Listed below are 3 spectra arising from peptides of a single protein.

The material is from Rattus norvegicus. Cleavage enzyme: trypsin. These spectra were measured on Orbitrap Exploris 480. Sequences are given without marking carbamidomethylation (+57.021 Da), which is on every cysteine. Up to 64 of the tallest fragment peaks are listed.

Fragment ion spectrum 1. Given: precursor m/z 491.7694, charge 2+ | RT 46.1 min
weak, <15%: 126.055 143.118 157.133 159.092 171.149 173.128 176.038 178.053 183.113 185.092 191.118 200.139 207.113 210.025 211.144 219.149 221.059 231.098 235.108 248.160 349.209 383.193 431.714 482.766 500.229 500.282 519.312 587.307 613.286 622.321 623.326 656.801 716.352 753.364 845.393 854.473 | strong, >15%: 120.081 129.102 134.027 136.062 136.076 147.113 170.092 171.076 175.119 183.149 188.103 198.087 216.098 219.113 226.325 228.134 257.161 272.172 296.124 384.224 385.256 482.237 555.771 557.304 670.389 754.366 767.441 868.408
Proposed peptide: QSPLGDIPR
P(correct): 99%
Assigned peaks: y7 at 767.441; y5 at 557.304; y1 at 175.119; y3 at 385.256; y6 at 670.389; b2-H2O at 198.087; int PL-CO at 183.149; y7^2 at 384.224; a2 at 188.103; y2 at 272.172; b2 at 216.098; b3-NH3 at 296.124; int PLGD at 383.193; int PL at 211.144; prec-H2O^2 at 482.766; y4 at 500.282; y8 at 854.473; int SP at 185.092

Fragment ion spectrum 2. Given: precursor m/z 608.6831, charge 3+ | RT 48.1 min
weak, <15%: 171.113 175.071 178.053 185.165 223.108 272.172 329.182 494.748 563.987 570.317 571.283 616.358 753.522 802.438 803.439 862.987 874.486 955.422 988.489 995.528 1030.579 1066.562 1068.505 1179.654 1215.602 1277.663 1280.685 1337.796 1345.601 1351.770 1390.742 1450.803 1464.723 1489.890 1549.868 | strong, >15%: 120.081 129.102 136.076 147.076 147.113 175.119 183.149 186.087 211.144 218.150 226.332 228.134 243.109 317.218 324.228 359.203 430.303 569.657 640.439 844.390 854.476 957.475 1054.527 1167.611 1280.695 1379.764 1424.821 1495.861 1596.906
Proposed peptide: VQTASGQRQDLPILVAK
P(correct): 99%
Assigned peaks: y15 at 1596.906; y1-H2O at 129.102; b2 at 228.134; y2 at 218.150; y1 at 147.113; y6 at 640.439; y3 at 317.218; y14 at 1495.861; y13 at 1424.821; y4 at 430.303; y16-NH3^2 at 854.476; int LPI at 324.228; y16^2 at 862.987; b3 at 329.182; y7 at 753.522; y12 at 1337.796

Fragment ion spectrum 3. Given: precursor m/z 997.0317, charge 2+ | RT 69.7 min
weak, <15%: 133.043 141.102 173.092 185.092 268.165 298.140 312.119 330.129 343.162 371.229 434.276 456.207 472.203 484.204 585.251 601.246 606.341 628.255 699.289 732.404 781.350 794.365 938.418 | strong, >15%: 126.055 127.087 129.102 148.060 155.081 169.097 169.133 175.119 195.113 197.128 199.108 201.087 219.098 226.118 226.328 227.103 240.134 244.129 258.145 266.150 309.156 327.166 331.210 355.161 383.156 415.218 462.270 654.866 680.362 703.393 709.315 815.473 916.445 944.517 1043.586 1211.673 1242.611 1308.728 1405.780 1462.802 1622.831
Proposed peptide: GTVLCGPPPAVENASLVGVR
P(correct): 99%
Assigned peaks: y15 at 1462.802; y13 at 1308.728; b3-H2O at 240.134; y14 at 1405.780; y14^2 at 703.393; y13^2 at 654.866; y12 at 1211.673; y16 at 1622.831; int GP at 155.081; y9 at 944.517; int PA at 169.097; int PPA at 266.150; b3 at 258.145; y1 at 175.119; y10 at 1043.586; int PP at 195.113; int GP-CO at 127.087; y3 at 331.210; int PPPAV at 462.270; y8 at 815.473; b4 at 371.229; y12^2 at 606.341; int PAV at 268.165; int PA-CO at 141.102; imm C(cam) at 133.043; int VEN at 343.162

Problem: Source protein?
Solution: Neurocan core protein (Ncan, P55067).

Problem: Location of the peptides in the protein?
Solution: QSPLGDIPR (66-74), VQTASGQRQDLPILVAK (80-96), GTVLCGPPPAVENASLVGVR (1152-1171).

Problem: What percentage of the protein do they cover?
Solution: Residue count: 46 covered of 1257 total (4%).